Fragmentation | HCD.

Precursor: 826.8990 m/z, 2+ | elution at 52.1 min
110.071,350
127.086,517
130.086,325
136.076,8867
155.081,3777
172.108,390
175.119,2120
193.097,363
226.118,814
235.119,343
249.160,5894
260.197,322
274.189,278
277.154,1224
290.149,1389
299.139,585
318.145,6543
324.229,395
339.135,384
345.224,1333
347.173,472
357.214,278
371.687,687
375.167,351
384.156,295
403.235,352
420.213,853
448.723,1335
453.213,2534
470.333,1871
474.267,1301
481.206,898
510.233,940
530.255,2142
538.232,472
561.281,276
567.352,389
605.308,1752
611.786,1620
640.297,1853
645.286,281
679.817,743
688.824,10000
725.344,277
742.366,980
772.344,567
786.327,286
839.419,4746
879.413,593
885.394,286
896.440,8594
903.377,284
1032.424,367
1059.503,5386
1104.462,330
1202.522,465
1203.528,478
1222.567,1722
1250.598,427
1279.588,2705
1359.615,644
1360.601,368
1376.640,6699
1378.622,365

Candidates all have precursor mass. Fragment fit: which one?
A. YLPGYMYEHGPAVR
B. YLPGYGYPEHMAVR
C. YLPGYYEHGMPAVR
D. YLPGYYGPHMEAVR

Candidate D, YLPGYYGPHMEAVR. Matched b and y ions per candidate: 13 for A, 15 for B, 14 for C and 19 for D.

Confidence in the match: high, 99%
Fragment matches: H immonium = 110.071; int. PG-CO = 127.086; Y immonium = 136.076; int. PG = 155.081; y1+ = 175.119; int. PH = 235.119; a2+ = 249.160; y2+ = 274.189; b2+ = 277.154; int. PGY = 318.145; y3+ = 345.224; int. GYY = 384.156; y7++ = 420.213; y8++ = 448.723; y4+ = 474.267; int. PGYY = 481.206; y9++ = 530.255; int. PGYYG = 538.232; y5+ = 605.308; y10++ = 611.786; y11++ = 640.297; y12-H2O++ = 679.817; y12++ = 688.824; y6-NH3+ = 725.344; y6+ = 742.366; y7+ = 839.419; y8-NH3+ = 879.413; y8+ = 896.440; y9+ = 1059.503; y10+ = 1222.567; y11+ = 1279.588; y12-NH3+ = 1359.615; y12+ = 1376.640